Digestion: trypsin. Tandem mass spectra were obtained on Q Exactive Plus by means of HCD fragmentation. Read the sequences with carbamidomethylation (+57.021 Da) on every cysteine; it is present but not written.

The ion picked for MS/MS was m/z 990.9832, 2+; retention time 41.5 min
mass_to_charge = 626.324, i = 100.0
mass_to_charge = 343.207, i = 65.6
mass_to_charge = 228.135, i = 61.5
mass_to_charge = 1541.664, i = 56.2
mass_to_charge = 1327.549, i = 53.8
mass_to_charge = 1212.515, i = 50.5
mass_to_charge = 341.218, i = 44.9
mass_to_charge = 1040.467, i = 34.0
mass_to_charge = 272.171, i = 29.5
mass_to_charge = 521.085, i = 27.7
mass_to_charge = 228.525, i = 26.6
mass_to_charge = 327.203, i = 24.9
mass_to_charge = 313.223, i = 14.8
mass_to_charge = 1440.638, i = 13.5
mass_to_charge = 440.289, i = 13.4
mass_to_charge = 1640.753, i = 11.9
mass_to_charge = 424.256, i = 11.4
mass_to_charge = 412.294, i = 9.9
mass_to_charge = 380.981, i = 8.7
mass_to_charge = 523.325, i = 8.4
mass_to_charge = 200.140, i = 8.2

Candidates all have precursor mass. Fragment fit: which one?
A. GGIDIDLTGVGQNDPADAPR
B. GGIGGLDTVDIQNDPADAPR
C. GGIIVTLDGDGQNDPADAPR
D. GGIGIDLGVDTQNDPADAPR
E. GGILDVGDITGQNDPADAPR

Select C (GGIIVTLDGDGQNDPADAPR).

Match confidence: 99%
Peak annotations: 200.140: a3; 228.135: b3; 272.171: y2; 313.223: a4; 341.218: b4; 343.207: y3; 412.294: a5; 440.289: b5; 523.325: b6-H2O; 626.324: y6; 1040.467: y10; 1212.515: y12; 1327.549: y13; 1440.638: y14; 1541.664: y15; 1640.753: y16